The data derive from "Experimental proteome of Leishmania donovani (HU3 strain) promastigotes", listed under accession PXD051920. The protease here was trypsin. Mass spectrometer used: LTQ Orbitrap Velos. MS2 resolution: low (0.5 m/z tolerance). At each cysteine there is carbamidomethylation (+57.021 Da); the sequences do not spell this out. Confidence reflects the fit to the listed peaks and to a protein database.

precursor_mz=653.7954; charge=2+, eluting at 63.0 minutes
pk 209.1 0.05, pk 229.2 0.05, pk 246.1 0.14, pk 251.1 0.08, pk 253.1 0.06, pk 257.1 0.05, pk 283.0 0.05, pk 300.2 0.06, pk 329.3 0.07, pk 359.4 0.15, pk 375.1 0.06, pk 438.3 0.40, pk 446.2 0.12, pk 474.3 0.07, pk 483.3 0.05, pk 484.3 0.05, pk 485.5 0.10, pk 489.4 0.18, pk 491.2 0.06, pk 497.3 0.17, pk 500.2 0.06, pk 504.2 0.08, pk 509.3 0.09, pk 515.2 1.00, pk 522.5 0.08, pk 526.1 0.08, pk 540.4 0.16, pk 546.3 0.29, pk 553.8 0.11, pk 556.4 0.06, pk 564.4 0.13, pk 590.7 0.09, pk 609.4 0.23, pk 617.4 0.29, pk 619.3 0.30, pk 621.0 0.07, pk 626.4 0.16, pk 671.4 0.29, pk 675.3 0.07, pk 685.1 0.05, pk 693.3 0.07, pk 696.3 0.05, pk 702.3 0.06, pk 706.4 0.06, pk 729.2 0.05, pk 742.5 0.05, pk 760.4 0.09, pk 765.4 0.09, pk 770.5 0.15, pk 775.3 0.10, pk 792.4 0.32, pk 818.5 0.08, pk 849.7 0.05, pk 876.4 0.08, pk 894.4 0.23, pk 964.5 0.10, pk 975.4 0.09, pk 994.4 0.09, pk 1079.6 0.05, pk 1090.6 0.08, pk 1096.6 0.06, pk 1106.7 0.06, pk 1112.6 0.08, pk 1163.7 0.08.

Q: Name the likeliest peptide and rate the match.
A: SECCVGVPGDVK
Chance of being right: 0.99
Alternative assignments: -

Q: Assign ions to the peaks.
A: 229.2 [y2-NH3], 246.1 [y2], 497.3 [y5-H2O], 515.2 [y5], 671.4 [y7], 675.3 [b6-H2O], 693.3 [b6], 770.5 [y8], 792.4 [b7], 1090.6 [y10]

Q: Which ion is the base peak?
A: That's y5 at m/z 515.2, in other words the last 5 residues (PGDVK), charge 1+.

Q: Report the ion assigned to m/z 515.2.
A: m/z 515.2 corresponds to y5, i.e. the last 5 residues (PGDVK), charge 1+.

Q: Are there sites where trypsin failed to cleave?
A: There are none.

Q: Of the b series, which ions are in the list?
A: b6 and b7.